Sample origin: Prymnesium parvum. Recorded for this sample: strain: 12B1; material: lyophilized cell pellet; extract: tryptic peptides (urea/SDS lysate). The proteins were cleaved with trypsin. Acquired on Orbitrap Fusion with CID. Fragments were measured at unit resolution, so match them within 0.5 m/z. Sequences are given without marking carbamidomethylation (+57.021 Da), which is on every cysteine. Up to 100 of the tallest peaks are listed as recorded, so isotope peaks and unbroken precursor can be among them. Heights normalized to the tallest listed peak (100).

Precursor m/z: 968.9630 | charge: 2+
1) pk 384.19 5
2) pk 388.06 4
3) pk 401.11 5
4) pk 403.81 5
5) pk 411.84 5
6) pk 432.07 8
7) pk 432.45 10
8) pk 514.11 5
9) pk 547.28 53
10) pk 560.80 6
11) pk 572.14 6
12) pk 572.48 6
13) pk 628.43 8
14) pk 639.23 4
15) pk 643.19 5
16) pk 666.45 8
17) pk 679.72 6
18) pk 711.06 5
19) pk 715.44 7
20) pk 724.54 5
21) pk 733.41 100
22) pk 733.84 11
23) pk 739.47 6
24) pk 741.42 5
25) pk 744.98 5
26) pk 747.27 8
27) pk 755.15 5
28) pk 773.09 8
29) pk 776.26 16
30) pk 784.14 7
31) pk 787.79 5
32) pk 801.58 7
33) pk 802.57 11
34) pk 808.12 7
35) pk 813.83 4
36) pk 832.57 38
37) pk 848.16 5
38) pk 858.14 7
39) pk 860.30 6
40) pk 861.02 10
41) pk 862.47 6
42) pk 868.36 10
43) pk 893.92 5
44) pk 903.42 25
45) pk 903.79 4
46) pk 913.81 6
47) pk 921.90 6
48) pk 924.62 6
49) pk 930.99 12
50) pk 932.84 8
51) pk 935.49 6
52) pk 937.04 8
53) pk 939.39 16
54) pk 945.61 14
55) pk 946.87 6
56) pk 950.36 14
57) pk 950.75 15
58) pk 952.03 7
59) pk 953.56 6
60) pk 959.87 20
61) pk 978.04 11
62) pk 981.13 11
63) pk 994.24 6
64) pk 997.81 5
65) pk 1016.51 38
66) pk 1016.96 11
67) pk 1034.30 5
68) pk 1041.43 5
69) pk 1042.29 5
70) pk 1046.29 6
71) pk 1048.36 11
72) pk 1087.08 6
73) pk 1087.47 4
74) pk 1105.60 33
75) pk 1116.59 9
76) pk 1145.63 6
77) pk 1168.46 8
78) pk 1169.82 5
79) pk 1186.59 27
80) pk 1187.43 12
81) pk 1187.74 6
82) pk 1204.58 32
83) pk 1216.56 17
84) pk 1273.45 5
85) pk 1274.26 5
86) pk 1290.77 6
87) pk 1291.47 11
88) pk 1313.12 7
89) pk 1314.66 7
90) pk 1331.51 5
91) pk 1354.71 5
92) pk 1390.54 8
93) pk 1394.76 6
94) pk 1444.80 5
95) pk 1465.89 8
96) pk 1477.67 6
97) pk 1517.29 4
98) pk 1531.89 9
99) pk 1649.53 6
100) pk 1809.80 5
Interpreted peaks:
mz,ion
432.45,y4+
547.28,y5+
733.41,y7+
832.57,y8+
945.61,y9+
1016.51,y10+
1216.56,y12+
1444.80,y15+
1531.89,y16+
1105.60,b12+
1204.58,b13+
1291.47,b14+
628.43,y6-H2O+
715.44,y7-H2O+
388.06,b4-H2O+
903.42,b10-H2O+
1087.47,b12-H2O+
1186.59,b13-H2O+
959.87,parent-H2O++
1187.43,b13-H2O+ M+1
Top candidate: CGSTSGGNSIAIVSVN(+0.98)GVEK (probable, 95%)
Mods: deamidation on N16; Precursor mass error: -4.8 ppm; Cleavages seen: 10 of 19; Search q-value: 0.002; Protein: Gfo/Idh/MocA-like oxidoreductase N-terminal domain-containing protein (AB1Y20_012097, A0AB34IR29); Location: 323-342; Species: Prymnesium parvum